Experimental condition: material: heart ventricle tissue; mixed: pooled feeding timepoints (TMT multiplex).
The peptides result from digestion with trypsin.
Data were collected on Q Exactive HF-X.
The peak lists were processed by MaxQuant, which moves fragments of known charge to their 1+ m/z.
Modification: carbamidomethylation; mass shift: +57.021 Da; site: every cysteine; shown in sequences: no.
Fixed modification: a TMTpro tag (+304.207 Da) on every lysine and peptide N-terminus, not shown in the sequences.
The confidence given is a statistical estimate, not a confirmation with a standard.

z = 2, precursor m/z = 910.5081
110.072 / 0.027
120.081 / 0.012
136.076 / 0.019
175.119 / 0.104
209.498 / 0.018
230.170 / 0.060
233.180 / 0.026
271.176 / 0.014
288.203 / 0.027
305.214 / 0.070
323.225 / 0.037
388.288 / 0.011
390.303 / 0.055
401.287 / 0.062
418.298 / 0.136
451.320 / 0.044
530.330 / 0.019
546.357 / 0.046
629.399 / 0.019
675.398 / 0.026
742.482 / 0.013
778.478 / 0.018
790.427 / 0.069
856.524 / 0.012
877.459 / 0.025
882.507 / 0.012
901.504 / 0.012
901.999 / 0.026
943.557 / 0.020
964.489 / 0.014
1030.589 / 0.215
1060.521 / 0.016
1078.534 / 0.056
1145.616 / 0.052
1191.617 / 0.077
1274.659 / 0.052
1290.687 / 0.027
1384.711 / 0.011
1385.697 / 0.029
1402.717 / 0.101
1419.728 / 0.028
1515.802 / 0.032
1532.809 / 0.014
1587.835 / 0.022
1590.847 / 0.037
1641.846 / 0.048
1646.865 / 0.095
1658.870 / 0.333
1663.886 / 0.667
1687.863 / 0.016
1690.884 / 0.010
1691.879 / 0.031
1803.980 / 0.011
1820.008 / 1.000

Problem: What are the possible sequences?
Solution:
#1 LQEDSSNIVELIR, probability 0.99

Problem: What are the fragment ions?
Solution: y1+ = 175.119, y2+ = 288.203, y3+ = 401.287, y4+ = 530.330, y5+ = 629.399, y6+ = 742.482, y7+ = 856.524, y8+ = 943.557, y9+ = 1030.589, y10+ = 1145.616, y11+ = 1274.659, y12+ = 1402.717, b1+ = 418.298, b2+ = 546.357, b3+ = 675.398, b4+ = 790.427, b5+ = 877.459, b6+ = 964.489, b7+ = 1078.534, b8+ = 1191.617, b9+ = 1290.687, b10+ = 1419.728, b11+ = 1532.809, y2-NH3+ = 271.176, y12-H2O+ = 1384.711, y12-NH3+ = 1385.697, b7-H2O+ = 1060.521, a1+ = 390.303, p-H2O++ = 901.504, p-NH3++ = 901.999, p+ = 1820.008, cleaved tag = 305.214